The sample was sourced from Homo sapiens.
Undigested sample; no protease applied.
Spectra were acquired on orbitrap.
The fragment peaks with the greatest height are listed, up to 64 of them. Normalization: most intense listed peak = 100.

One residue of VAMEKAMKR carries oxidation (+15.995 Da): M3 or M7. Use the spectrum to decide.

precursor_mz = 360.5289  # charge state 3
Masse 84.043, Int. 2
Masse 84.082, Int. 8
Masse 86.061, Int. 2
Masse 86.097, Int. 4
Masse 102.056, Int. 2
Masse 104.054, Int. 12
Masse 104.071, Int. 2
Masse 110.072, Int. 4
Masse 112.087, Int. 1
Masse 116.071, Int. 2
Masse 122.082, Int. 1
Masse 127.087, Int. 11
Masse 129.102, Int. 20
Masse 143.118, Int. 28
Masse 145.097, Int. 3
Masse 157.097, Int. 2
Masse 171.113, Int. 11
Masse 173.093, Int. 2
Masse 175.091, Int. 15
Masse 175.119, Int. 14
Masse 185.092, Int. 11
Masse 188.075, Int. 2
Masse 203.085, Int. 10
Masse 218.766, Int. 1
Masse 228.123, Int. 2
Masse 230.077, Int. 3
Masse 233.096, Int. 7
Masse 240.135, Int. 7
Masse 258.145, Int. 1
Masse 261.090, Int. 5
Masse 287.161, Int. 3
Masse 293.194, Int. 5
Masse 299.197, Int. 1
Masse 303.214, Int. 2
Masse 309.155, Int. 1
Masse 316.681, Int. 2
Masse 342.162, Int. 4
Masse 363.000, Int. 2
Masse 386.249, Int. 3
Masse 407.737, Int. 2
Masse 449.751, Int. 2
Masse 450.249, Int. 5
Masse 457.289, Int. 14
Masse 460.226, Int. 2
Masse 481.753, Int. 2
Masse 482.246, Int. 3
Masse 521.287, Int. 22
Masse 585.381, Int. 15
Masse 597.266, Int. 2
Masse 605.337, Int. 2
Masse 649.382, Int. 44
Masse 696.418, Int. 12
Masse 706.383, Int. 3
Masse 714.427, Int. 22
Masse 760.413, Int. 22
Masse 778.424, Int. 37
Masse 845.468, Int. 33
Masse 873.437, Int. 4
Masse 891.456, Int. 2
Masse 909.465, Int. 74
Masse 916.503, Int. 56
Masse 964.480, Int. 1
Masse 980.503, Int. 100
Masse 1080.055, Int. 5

The position is M7, as in VAMEKAM[+15.9949]KR. The assignment to M7 agrees with y4 at 521.287, y5 at 649.382 and y6 at 778.424, while the assignment to M3 does not.

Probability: 99%
Annotated peaks:
| m/z | ion |
|---|---|
| 175.119 | y1 |
| 303.214 | y2 |
| 450.249 | y3 |
| 521.287 | y4 |
| 649.382 | y5 |
| 778.424 | y6 |
| 909.465 | y7 |
| 980.503 | y8 |
| 171.113 | b2 |
| 386.249 | y3-64 |
| 457.289 | y4-64 |
| 585.381 | y5-64 |
| 316.681 | y5-17^2 |
| 714.427 | y6-64 |
| 760.413 | y6-18 |
| 845.468 | y7-64 |
| 891.456 | y7-18 |
| 916.503 | y8-64 |
| 481.753 | y8-18^2 |
| 482.246 | y8-17^2 |
| 143.118 | a2 |
| 175.091 | internal AM-28 |
| 203.085 | internal AM |
| 233.096 | internal ME-28 |
| 240.135 | internal EK-18 |
| 258.145 | internal EK |
| 261.090 | internal ME |
| 460.226 | internal AMEK |
| 84.043 | imm. E-18 |
| 84.082 | imm. K-17 |
| 102.056 | imm. E |
| 104.054 | imm. M |
| 112.087 | imm. R-17 |